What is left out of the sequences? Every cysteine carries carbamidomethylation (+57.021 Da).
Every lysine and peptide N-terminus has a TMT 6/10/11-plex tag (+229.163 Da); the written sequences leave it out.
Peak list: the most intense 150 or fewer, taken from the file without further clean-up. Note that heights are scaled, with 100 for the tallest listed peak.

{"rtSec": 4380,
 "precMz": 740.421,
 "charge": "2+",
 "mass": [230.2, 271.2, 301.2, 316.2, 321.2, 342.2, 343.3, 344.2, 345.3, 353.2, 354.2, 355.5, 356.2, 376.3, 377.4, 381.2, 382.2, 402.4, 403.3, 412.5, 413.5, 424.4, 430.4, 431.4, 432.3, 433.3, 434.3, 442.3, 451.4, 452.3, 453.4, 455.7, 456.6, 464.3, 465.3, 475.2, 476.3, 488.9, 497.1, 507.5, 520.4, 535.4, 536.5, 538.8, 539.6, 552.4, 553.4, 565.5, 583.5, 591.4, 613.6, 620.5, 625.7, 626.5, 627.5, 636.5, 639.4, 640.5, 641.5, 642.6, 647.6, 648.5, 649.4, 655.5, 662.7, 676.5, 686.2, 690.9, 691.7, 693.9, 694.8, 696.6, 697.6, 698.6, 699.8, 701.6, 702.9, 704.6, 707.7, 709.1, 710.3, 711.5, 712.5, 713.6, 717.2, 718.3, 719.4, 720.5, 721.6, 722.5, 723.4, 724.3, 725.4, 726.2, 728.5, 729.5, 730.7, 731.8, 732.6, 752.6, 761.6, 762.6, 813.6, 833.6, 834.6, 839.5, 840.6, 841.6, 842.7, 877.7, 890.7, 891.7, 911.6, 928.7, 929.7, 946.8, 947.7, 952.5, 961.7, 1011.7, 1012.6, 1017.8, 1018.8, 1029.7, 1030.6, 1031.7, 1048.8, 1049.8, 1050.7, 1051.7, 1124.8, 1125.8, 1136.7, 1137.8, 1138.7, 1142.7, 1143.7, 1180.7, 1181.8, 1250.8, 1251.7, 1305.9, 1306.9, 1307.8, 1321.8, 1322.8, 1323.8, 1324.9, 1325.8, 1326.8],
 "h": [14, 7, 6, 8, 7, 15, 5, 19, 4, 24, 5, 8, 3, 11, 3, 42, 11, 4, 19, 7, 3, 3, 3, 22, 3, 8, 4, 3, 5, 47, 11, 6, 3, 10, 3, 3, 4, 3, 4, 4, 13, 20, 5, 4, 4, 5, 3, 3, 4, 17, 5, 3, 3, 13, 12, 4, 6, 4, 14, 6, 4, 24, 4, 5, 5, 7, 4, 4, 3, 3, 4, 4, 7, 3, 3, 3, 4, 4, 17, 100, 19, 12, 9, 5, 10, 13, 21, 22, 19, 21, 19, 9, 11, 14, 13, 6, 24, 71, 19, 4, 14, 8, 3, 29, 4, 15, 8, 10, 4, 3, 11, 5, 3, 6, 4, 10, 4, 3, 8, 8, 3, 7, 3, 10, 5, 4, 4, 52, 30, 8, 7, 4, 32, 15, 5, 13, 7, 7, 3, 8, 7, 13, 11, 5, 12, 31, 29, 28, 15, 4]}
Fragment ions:
ion	m/z
prec-H2O 2+	731.8
y9	1049.8
y10	1136.7
y9 isotope	1050.7
b2	431.4
y4-NH3	535.4
b1	344.2
a2	403.3
y7	839.5
y10 isotope	1137.8
b4	641.5
b9	1142.7
b5	728.5
b10	1305.9
b10 isotope	1306.9
b8	1029.7
b6	841.6
y3-H2O	433.3
y7 isotope	840.6
b8-H2O	1011.7
a1	316.2
b9-H2O	1124.8
b9 isotope	1143.7
y5	639.4
b5 isotope	729.5
b7	928.7
b4 isotope	642.6
a4	613.6
y4	552.4
b8 isotope	1030.6
y3	451.4
y4-NH3 isotope	536.5
b6 isotope	842.7
b7 isotope	929.7
y6	752.6
b7-NH3	911.6
y8	952.5
b2 isotope	432.3
Suggested sequence: NSPISLSTIYR (confidence 99%)
Theoretical neutral mass: 1478.8296 Da; Explained intensity: 31%; Bonds covered: 10 of 10; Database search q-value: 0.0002; Protein match: Ferric uptake regulation protein (fur, Q55244); Protein's organism: Synechococcus elongatus; Observed mass: 1478.827 Da; Order taken from the database: none

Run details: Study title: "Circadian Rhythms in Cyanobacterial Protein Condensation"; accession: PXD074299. The biological material was derived from Synechococcus elongatus PCC 7942 = FACHB-805. Sample conditions: strain: PCC 7942; time: dusk; extract: insoluble pellet fraction. Proteolysis: trypsin. Instrument: Orbitrap Fusion Lumos (fragmentation by CID). Fragment tolerance: 0.5 m/z.